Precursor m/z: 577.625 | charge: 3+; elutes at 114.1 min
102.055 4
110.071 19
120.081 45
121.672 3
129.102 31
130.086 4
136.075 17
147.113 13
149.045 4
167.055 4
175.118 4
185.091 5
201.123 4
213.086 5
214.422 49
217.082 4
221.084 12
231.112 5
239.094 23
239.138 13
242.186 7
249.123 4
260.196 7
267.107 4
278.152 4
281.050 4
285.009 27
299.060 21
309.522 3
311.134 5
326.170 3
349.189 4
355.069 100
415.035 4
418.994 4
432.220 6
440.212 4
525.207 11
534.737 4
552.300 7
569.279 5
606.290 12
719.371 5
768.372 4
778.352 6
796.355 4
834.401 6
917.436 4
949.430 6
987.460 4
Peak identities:
ion	m/z
y1	147.113
y2	278.152
y3	349.189
y5	606.290
y6	719.371
y7	834.401
y8	949.430
b2	242.186
y1-H2O	129.102
y1-NH3	130.086
E immonium	102.055
Peptide call: KLPDLNTDDIEQAMK - high
Modifications: none; Calculated monoisotopic mass: 1729.8557 Da; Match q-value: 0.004; From protein: Large ribosomal subunit protein uL11 (rplK, B9L7J2); Precursor neutral mass: 1729.853 Da

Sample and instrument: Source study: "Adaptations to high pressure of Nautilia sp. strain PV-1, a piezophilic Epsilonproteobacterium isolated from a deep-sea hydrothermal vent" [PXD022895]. The sample comes from Nautilia sp. PV-1. The study examines how hydrostatic pressure affects protein expression in a piezophilic, thermophilic, chemolithoautotrophic deep-sea vent bacterium. Cells were grown in a high-pressure continuous culture at high pressure (20 MPa) and low pressure, and in low-pressure batch culture, and compared by label-free spectral-counting proteomics with two biological and two technical replicates. Recorded for this sample: strain: PV-1; material: cells; genome: NZ_CP026530. Enzymatic digestion was performed using trypsin. Analysis was carried out on Q Exactive HF.